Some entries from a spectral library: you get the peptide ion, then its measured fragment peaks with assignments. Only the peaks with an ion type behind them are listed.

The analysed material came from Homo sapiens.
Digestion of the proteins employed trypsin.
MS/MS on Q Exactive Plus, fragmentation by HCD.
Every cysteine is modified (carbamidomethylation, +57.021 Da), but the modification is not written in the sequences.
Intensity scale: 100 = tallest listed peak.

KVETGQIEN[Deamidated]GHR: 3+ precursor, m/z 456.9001
101.071	42	imm. Q
102.055	62	imm. E
110.071	74	imm. H
175.119	100	y1
258.145	20	b5(2+)
369.200	65	y3
484.225	57	y4
595.256	25	y5-H2O
613.268	71	y5
643.340	41	b6
726.351	25	y6
P(correct): 0.98

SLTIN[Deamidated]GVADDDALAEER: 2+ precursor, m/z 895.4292
173.128	43	a2
175.119	19	y1
187.144	43	int(LT-CO)
197.128	7	int(LT-H2O)
201.123	50	b2
215.139	15	int(LT)
256.166	6	int(ALA)
272.124	13	int(N[Deamidated]GV)
284.160	83	b3-H2O
302.171	64	b3
304.161	21	y2
343.161	6	int(N[Deamidated]GVA)
397.244	17	b4-H2O
433.203	11	y3
504.241	17	y4
617.325	10	y5
688.364	38	y6
744.844	5	y14(2+)
745.340	6	y14(2+) M+1
803.389	25	y7
918.417	29	y8
1033.444	28	y9
1104.480	80	y10
1203.546	18	y11
1260.569	28	y12
1357.593	9	y13-H2O
1358.581	12	y13-NH3
1375.597	100	y13
1488.681	10	y14
P(correct): 0.99

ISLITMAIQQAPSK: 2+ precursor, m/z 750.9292
101.071	21	imm. Q
129.102	65	y1-H2O
130.086	20	y1-NH3
147.113	35	y1
173.128	33	a2
183.113	19	b2-H2O
197.129	18	int(IT-H2O)
201.123	53	b2
215.139	21	int(IT)
296.196	100	b3-H2O
304.131	16	int(TMA)
314.207	38	b3
331.197	77	y3
402.234	41	y4
513.271	17	y5-NH3
530.295	22	y5
641.324	19	y6-NH3
658.351	31	y6
771.438	36	y7
842.472	49	y8
973.507	30	y9
1074.562	61	y10
1187.650	17	y11
P(correct): 0.99